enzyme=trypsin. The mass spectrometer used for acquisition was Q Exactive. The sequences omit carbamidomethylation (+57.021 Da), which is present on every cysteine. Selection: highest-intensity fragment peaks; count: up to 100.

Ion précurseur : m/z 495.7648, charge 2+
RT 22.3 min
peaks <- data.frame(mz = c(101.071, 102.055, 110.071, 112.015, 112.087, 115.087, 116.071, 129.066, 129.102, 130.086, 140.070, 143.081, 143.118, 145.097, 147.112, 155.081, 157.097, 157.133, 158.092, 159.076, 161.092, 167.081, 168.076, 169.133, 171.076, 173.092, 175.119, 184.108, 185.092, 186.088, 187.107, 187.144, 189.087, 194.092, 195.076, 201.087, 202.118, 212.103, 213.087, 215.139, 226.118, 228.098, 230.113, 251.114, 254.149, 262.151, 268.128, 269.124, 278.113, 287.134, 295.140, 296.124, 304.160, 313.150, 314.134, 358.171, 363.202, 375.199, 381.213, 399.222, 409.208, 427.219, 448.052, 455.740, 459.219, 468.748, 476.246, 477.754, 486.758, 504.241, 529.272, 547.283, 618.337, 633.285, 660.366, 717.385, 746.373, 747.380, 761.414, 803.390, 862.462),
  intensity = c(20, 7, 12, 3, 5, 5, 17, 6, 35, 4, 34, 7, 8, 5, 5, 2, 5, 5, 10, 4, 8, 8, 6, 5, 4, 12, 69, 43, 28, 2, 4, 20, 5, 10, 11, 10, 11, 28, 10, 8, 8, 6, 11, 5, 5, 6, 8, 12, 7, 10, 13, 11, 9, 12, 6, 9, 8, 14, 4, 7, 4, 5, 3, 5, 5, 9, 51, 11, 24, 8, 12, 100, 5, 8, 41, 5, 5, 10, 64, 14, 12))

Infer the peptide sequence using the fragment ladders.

The neutral mass of the precursor (m/z 495.7648, 2+) is 989.515 Da.

y ions, from the C-terminus, starting at water plus a proton (19.018):
y1 175.119: +156.101 = R
y2 304.160: +129.041 = E
y3 375.199: +71.039 = A
y4 476.246: +101.047 = T
y5 547.283: +71.037 = A
y6 660.366: +113.083 = L/I
y7 761.414: +101.048 = T
y8 862.462: +101.048 = T
MH+ minus the last y ion: 128.06 = Q

Spectrum assigned to QTTLATAER (calc. 989.514 Da). The steps do not tell L from I, so the letters chosen there are not shown by the ladders.

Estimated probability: 99%
Assignments: 547.283 y5+, 175.119 y1+, 761.414 y7+, 476.246 y4+, 660.366 y6+, 212.103 b2-H2O+, 486.758 precursor-H2O++, 101.071 a1+, 187.144 int TL-CO, 375.199 y3+, 862.462 y8+, 173.092 int AT, 529.272 y5-H2O+, 313.150 b3-H2O+, 230.113 b2+, 202.118 a2+, 287.134 y2-NH3+, 158.092 y1-NH3+, 213.087 b2-NH3+, 201.087 int AE, 304.160 y2+, 358.171 y3-NH3+, 215.139 int TL, 102.055 E immonium, 314.134 b3-NH3+, 427.219 b4-NH3+, 112.087 R-NH3 immonium, 459.219 y4-NH3+, 145.097 int AT-CO, 381.213 y7++, 155.081 int AT-H2O